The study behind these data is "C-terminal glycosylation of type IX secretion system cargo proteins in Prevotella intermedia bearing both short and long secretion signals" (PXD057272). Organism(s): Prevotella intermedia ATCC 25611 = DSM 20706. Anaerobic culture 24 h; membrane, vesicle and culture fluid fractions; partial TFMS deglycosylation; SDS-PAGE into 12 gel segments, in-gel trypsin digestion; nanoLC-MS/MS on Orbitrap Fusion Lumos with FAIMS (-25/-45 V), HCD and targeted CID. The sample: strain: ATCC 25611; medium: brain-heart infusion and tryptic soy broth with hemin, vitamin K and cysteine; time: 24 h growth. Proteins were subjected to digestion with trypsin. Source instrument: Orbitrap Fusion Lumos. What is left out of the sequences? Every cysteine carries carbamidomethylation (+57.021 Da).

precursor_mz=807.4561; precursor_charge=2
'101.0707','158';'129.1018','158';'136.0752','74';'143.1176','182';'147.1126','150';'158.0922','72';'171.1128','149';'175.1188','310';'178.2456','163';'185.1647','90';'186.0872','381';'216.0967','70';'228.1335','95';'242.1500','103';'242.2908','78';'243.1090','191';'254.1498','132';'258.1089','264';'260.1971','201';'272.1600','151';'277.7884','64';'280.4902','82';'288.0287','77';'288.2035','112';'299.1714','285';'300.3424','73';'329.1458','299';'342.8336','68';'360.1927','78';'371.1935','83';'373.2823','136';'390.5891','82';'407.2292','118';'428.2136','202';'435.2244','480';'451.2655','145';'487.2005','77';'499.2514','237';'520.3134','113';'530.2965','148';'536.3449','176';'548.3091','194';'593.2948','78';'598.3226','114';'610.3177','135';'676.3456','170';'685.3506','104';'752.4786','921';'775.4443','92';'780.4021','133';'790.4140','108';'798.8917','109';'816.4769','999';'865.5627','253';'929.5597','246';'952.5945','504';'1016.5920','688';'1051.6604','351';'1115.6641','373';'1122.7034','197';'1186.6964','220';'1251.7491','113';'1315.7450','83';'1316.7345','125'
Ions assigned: y1 +R (175.1188) | y7 (816.4769) | y8 +I (929.5597) | y9 +S (1016.5920) | y10 +V (1115.6641) | y11 +A (1186.6964) | y12 +E (1315.7450) | b2 +GI (171.1128) | b3 +Q (299.1714) | b4 +E (428.2136) | b5 +A (499.2514) | b6 +V (598.3226) | b7 +S (685.3506) | y1-NH3 (158.0922) | y7-CH4SO (752.4786) | y8-CH4SO (865.5627) | y9-CH4SO (952.5945) | y10-CH4SO (1051.6604) | y11-CH4SO (1122.7034) | y12-CH4SO (1251.7491) | a2 (143.1176) | internal QEA (329.1458) | internal IQE (371.1935) | imm. Q (101.0707)
Candidate peptides:
1) GIQEAVSIPVM(+15.99)AKVR 99%
Modified residues: oxidation on M11
Calculated monoisotopic mass: 1612.8971 Da
Cleavages seen: 8 of 14
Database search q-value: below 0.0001
From protein: Pyridoxal 5'-phosphate synthase subunit PdxS (pdxS, A0A0S3UJQ7)
Location: 68-82
Protein's organism: Prevotella intermedia
Neutral mass: 1612.898 Da
Residues whose order the peaks leave open: G1-I2, P9-V14